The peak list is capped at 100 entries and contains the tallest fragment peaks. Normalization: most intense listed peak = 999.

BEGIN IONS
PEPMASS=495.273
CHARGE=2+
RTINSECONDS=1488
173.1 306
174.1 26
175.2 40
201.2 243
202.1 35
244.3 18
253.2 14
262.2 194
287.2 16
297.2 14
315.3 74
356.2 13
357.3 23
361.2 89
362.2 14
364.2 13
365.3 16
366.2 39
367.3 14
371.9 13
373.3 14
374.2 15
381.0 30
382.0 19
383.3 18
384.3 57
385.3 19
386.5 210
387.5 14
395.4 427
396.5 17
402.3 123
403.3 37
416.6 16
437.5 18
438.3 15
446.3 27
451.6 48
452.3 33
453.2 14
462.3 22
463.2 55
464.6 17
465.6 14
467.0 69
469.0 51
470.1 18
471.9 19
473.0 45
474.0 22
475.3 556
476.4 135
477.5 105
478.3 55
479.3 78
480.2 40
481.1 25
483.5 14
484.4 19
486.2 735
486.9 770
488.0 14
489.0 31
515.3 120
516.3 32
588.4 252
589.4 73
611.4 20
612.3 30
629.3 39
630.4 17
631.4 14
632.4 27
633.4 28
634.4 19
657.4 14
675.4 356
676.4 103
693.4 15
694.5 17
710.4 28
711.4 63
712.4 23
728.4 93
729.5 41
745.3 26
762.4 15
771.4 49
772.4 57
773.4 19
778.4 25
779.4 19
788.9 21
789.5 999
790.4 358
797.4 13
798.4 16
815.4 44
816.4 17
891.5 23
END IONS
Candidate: SLNSLNVSR (0.99)
Modified residues: none
Theoretical neutral mass: 988.5302 Da
Explained intensity: 72%
Bond coverage: 7 of 8
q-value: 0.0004
Order not fixed by the main ion series: S1-L2
What each peak is: 175.2 y1, 262.2 y2, 361.2 y3, 475.3 y4, 588.4 y5, 675.4 y6, 789.5 y7, 395.4 y7^2+, 201.2 b2, 315.3 b3, 402.3 b4, 515.3 b5, 629.3 b6, 728.4 b7, 815.4 b8, 771.4 y7-H2O, 772.4 y7-NH3, 386.5 y7-H2O^2+, 384.3 b4-H2O, 612.3 b6-NH3, 710.4 b7-H2O, 711.4 b7-NH3, 173.1 a2, 486.2 p-H2O^2+, 362.2 y3 iso1, 385.3 b4-H2O iso1, 403.3 b4 iso1, 476.4 y4 iso1, 516.3 b5 iso1, 589.4 y5 iso1, 630.4 b6 iso1, 676.4 y6 iso1, 712.4 b7-NH3 iso1, 729.5 b7 iso1, 773.4 y7-NH3 iso1, 790.4 y7 iso1, 816.4 b8 iso1

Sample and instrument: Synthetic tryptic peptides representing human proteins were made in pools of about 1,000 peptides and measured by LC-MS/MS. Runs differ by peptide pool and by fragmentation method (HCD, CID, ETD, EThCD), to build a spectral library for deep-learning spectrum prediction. Sample conditions: run type: standard; material: synthetic tryptic peptide pool. Instrument: Orbitrap Fusion ETD, CID. The fragment scans are low resolution (about ±0.5 m/z). The peptides are synthetic standards.